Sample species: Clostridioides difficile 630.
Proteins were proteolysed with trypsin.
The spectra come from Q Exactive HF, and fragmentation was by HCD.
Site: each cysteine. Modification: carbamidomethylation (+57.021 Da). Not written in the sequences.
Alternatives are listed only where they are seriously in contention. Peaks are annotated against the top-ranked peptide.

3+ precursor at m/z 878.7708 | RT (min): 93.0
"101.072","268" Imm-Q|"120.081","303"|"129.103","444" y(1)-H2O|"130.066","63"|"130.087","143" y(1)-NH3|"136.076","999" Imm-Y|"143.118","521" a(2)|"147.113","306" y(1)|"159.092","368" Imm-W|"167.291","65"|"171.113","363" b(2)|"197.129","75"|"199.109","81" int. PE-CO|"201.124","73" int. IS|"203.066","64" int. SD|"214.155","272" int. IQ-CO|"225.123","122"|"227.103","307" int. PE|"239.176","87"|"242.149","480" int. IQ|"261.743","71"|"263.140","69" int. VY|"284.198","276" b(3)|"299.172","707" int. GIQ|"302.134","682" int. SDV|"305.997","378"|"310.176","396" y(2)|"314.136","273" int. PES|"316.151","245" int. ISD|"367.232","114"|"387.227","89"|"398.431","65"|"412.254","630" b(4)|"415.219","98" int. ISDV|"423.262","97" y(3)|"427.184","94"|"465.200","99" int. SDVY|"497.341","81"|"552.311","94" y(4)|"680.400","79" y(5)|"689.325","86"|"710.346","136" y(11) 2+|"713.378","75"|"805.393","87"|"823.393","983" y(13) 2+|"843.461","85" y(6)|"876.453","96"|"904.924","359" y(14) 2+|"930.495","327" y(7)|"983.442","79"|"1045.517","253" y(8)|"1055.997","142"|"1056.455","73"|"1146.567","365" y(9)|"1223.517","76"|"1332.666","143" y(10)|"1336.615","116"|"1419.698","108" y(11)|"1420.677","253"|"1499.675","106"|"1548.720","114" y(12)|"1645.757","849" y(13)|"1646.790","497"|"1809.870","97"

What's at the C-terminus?
K (lysine).

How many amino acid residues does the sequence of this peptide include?
Residues: 22.

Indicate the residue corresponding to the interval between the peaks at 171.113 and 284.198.
The spacing comes out at 113.085. That corresponds to leucine or isoleucine (L/I), residue mass 113.084.

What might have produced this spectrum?
IGIQISDVYPESWTDSYKELYK
Reliability: confident

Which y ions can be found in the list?
y1, y2, y3, y4, y5, y6, y7, y8, y9, y10, y11, y12, y13 and y14.